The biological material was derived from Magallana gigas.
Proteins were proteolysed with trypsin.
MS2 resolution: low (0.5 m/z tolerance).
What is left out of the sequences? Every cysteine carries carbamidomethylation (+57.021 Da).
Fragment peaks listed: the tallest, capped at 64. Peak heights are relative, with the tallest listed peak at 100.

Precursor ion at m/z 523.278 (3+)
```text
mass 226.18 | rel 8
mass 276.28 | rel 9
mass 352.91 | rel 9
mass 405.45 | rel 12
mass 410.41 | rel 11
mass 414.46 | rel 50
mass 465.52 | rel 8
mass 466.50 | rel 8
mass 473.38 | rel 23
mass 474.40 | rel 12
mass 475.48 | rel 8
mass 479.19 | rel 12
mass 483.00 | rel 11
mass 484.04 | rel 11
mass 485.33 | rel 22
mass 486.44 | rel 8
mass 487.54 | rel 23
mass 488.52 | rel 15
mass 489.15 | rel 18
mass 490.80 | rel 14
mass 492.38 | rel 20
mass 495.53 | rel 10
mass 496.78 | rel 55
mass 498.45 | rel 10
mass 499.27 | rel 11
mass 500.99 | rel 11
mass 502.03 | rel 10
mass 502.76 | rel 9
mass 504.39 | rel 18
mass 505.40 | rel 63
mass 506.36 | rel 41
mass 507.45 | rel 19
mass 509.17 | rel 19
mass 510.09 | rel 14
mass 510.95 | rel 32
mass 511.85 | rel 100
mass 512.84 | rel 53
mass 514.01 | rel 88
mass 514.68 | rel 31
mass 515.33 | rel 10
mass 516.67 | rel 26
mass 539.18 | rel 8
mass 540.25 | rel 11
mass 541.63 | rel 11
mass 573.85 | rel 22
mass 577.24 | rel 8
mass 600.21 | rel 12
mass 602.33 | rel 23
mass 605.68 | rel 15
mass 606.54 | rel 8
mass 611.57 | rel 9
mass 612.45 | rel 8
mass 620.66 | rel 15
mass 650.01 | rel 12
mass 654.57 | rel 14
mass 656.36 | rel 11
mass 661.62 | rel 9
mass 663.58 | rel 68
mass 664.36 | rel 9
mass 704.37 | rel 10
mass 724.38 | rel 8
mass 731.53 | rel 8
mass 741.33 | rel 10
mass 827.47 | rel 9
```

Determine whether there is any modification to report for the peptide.
Nope.

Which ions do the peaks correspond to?
473.38: y4, 602.33: y5, 827.47: y7, 414.46: y7^2, 663.58: y12^2, 741.33: b7, 484.04: b9^2, 577.24: b11^2, 465.52: b13^3, 226.18: b2-NH3, 724.38: b7-NH3

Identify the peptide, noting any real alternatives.
NKDKAPSPQEGIQR
Match confidence: confident
Close rivals: none

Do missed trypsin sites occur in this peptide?
2: after K2 and K4.